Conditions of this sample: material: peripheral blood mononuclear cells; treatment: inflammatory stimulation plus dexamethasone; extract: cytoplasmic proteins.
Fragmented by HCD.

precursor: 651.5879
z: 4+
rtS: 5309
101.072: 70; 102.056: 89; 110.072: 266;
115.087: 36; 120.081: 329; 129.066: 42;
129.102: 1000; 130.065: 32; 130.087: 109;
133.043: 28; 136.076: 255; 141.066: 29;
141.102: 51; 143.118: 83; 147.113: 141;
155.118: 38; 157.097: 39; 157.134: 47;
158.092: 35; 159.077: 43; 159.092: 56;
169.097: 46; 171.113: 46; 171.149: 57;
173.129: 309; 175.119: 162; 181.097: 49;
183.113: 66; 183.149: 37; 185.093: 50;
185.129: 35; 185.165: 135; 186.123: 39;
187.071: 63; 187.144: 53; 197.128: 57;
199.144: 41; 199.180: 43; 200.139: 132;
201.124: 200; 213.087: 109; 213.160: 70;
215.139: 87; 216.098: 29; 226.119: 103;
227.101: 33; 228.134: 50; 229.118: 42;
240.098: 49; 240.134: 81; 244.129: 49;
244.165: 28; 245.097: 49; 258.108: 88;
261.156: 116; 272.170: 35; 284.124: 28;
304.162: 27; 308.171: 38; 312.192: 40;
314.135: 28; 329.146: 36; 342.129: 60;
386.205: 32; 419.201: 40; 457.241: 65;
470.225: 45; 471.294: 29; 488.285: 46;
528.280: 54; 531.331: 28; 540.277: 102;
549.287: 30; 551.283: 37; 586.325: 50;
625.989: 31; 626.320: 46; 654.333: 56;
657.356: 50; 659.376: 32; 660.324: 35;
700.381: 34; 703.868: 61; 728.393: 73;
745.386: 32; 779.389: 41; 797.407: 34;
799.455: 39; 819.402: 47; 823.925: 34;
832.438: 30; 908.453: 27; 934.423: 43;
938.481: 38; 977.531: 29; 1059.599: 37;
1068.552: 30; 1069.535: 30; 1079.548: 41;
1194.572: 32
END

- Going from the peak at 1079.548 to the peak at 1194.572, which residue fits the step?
  That is a gap of 115.024, so it matches aspartate (D) (residue mass 115.027).

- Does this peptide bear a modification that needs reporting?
  No, none.

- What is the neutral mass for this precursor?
  2602.322 Da; that is (m/z − 1.00728) times 4.

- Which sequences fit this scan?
  1. SLAKADAAPDEKVLDSGFREIENK: 0.99

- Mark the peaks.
  147.113 is y1, 261.156 is y2, 1079.548 is y9, 540.277 is y9^2+, 1194.572 is y10, 654.333 is y11^2+, 703.868 is y12^2+, 832.438 is y14^2+, 938.481 is y16^2+, 625.989 is y16^3+, 201.124 is b2, 471.294 is b5, 586.325 is b6, 657.356 is b7, 728.393 is b8, 908.453 is b18^2+, 129.102 is y1-H2O, 130.087 is y1-NH3, 244.129 is y2-NH3, 386.205 is y6-NH3^2+, 823.925 is y14-NH3^2+, 183.113 is b2-H2O, 797.407 is b16-H2O^2+, 173.129 is a2, 244.165 is a3, 240.134 is AAP internal, 258.108 is ADA internal, 284.124 is APD internal, 329.146 is ADAA internal, 342.129 is PDE internal, 470.225 is PDEK internal, 528.280 is REIE internal, 102.056 is Imm-E, 120.081 is Imm-F, 626.320 is y16^3+ isotope

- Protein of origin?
  Polymeric immunoglobulin receptor (PIGR, P01833), residues 574 to 597.

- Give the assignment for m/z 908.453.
  Peak m/z 908.453 -> b18^2+: the first 18 residues (SLAKADAAPDEKVLDSGF), charge 2+.